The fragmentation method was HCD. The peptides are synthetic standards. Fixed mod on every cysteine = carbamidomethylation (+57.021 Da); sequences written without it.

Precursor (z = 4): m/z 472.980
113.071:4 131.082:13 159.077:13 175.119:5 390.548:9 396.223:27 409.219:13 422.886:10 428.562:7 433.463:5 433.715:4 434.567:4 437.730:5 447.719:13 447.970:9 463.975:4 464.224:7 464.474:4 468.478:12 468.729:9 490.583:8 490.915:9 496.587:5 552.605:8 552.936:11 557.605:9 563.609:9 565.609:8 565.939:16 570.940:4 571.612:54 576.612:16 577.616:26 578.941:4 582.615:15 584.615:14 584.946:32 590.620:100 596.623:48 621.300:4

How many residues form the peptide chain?
It has 17 residues.

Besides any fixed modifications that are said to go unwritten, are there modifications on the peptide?
The answer is no.

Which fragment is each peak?
y1 +R at 175.119, y3 +FS at 409.219, y5 +PD at 621.300, y7^2 +PR at 437.730, y9^3 +RR at 396.223, y10^3 +D at 434.567, y12^3 +GE at 496.587, y15^3 +GGE at 577.616, y15^4 at 433.463, y16^3 +G at 596.623, y16^4 at 447.719, b2 +TG at 159.077, a2 at 131.082, parent-18^4 at 468.478, parent-17^4 at 468.729, y15^4+i at 433.715, y16^4+i at 447.970

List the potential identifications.
TGGGEGEDRRPRPDFSR, 0.99